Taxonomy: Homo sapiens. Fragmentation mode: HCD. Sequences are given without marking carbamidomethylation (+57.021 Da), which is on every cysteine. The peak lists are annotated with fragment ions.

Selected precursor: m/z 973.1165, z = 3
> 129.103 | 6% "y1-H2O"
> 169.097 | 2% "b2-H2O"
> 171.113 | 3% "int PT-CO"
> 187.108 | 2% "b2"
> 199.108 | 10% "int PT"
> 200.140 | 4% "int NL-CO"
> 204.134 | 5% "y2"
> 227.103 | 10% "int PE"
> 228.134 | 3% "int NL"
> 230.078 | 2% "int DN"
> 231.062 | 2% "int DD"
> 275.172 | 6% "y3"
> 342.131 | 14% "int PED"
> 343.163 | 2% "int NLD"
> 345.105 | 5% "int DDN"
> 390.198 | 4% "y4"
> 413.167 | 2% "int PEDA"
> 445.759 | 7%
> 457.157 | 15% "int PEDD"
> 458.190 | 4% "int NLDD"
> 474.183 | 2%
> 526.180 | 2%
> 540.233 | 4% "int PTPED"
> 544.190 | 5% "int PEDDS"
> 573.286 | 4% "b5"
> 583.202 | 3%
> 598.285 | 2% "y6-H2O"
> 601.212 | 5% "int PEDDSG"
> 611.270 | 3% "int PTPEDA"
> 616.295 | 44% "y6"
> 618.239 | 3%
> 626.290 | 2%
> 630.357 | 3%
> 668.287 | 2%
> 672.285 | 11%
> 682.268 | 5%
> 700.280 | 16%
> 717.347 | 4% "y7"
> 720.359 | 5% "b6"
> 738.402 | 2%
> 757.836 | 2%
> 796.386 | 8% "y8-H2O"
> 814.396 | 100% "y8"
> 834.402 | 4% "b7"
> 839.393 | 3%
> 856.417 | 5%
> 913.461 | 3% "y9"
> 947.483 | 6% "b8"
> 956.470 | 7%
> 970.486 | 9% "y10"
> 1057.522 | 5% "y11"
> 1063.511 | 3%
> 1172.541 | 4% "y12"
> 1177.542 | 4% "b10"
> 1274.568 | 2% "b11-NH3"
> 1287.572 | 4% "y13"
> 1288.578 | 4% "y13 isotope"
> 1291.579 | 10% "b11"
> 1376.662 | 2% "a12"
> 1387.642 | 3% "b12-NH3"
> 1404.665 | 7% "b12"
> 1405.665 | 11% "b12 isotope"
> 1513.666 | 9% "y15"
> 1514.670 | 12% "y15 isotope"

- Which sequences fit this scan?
  1. VSEKEFNLDDNIPEDDSGVPTPEDAGK - 99%

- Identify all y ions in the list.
  y2, y3, y4, y6, y7, y8, y9, y10, y11, y12, y13 and y15.

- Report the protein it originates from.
  SAM and SH3 domain-containing protein 3 (SASH3, O75995), residues 41 to 67.

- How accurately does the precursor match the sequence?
  A theoretical m/z of 973.1122 puts the error at +4.4 ppm.

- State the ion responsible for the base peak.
  The ion at m/z 814.396 is y8, corresponding to the last 8 residues (PTPEDAGK), charge 1+.